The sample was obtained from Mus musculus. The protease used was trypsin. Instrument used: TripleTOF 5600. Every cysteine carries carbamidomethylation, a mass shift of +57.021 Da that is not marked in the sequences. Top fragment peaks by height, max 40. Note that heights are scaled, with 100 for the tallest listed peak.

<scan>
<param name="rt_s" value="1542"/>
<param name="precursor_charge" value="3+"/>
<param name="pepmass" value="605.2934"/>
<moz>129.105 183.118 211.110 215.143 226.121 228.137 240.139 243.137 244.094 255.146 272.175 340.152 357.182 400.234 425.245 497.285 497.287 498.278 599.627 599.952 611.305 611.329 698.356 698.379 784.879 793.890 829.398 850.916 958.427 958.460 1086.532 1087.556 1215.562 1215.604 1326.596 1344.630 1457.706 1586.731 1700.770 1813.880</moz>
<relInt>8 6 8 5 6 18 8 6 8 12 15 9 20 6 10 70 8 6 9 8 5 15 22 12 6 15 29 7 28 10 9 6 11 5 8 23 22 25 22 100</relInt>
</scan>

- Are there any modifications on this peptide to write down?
  No, none to report.

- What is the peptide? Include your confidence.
  LNELEEKEMSNPQPR 99%

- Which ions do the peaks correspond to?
  211.110 [b2-NH3], 226.121 [int(PQ)], 228.137 [b2], 244.094 [int(NE)], 255.146 [y2-NH3], 272.175 [y2], 340.152 [b3-NH3], 357.182 [b3], 400.234 [y3], 497.285 [y4], 599.627 [p-NH3(3+)], 611.329 [y5], 698.356 [y6], 784.879 [y13-H2O(2+)], 793.890 [y13(2+)], 829.398 [y7], 850.916 [y14(2+)], 958.427 [y8], 1086.532 [y9], 1215.562 [y10], 1326.596 [y11-H2O], 1344.630 [y11], 1457.706 [y12], 1586.731 [y13], 1700.770 [y14], 1813.880 [p]

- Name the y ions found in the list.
  y2, y3, y4, y5, y6, y7, y8, y9, y10, y11, y12, y13 and y14.

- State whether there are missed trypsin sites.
  1 (after K7).

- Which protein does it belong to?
  Guanylate cyclase activator 2B (Guca2b, O09051), residues 39 to 53.

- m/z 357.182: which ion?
  That's b3 at m/z 357.182, in other words the first 3 residues (LNE), charge 1+.